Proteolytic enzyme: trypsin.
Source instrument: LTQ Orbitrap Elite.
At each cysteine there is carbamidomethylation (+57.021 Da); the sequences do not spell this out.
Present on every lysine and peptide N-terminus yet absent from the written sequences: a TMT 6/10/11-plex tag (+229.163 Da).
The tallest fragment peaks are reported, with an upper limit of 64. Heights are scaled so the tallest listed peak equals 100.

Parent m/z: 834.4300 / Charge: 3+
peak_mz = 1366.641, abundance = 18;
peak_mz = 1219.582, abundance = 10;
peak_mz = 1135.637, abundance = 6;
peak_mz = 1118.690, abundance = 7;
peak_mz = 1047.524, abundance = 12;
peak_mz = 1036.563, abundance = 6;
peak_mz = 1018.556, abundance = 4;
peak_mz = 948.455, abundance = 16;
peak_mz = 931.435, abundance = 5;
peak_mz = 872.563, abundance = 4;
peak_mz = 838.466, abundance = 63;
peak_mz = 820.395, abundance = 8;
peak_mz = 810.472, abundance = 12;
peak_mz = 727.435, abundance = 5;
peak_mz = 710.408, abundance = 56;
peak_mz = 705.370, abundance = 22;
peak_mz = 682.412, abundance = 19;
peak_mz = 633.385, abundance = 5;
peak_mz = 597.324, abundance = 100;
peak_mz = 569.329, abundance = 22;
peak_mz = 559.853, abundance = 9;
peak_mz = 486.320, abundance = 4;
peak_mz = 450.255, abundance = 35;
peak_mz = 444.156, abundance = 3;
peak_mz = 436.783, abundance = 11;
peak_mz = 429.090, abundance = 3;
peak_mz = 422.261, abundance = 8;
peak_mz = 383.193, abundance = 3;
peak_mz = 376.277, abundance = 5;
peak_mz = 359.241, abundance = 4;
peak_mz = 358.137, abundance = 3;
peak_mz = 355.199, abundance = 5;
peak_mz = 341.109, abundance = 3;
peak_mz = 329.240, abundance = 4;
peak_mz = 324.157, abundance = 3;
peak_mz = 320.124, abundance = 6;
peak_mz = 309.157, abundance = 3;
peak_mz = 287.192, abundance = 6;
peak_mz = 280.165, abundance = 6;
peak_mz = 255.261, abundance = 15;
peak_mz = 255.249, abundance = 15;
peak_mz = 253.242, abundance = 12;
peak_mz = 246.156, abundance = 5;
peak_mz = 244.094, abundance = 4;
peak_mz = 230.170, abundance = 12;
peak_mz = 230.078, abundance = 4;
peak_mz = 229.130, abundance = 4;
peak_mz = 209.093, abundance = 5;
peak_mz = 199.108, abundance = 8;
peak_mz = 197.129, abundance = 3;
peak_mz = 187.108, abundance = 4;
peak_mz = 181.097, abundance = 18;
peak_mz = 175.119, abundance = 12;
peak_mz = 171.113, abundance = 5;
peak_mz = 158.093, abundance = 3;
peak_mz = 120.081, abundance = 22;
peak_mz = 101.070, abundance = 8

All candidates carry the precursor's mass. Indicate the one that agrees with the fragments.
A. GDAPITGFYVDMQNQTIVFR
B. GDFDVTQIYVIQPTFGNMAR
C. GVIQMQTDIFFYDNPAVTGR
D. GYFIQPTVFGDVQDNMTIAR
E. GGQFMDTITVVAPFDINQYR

Answer: D
Matches (b and y ions) = 2 for A, 3 for B, 2 for C, 16 for D and 2 for E.

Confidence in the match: 99%
Annotated peaks: b3 (597.324) | b5 (838.466) | b4 (710.408) | b2 (450.255) | y6 (705.370) | a3 (569.329) | immonium F (120.081) | a4 (682.412) | internal PT-H2O (181.097) | y12 (1366.641) | y8 (948.455) | y9 (1047.524) | cleaved tag (230.170) | a5 (810.472) | y1 (175.119) | y11 (1219.582) | a2 (422.261) | internal PT (199.108) | immonium Q (101.070) | y7 (820.395) | internal FGD (320.124) | b8 (1135.637) | b7 (1036.563) | b1 (287.192) | internal PT-CO (171.113) | y2 (246.156) | y8-NH3 (931.435) | y3 (359.241) | b7-H2O (1018.556) | internal DN (230.078) | y2-NH3 (229.130) | internal QD (244.094) | internal QDN (358.137) | y1-NH3 (158.093)